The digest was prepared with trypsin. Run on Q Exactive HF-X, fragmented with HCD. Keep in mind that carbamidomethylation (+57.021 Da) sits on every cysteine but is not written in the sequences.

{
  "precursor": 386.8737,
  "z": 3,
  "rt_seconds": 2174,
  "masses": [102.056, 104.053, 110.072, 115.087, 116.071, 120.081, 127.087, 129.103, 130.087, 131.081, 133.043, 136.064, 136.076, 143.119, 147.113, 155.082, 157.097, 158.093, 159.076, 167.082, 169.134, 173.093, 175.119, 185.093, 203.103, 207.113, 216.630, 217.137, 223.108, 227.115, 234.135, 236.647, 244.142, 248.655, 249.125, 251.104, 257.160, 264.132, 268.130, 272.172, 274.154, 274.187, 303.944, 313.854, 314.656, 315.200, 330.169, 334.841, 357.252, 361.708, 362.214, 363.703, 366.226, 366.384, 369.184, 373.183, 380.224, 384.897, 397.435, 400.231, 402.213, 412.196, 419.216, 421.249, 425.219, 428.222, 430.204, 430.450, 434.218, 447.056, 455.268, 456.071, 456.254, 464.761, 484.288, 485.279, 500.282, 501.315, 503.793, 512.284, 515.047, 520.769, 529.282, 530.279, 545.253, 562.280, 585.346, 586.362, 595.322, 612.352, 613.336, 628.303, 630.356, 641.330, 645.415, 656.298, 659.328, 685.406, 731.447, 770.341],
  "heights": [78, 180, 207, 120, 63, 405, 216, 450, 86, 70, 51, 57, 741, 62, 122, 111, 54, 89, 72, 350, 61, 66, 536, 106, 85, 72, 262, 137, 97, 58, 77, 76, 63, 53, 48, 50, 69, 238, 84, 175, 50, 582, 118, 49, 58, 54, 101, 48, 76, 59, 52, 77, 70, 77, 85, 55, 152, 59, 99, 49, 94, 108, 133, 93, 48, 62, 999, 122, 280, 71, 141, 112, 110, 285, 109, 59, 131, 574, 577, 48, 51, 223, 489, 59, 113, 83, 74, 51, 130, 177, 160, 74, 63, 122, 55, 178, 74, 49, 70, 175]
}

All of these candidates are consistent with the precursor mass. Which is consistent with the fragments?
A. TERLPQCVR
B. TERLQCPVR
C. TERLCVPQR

Option A. Matched b and y ions: 9 for A, 7 for B and 7 for C.

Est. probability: 99%
Assigned peaks: 102.056 [imm(E)], 133.043 [imm(C(cam))], 158.093 [y1-NH3], 175.119 [y1], 203.103 [a2], 257.160 [y2-NH3], 274.187 [y2], 330.169 [y5^2], 369.184 [b3-H2O], 434.218 [y3], 464.761 [y7^2], 500.282 [b4], 520.769 [y8-NH3^2], 529.282 [y8^2], 545.253 [y4-NH3], 562.280 [y4], 659.328 [y5]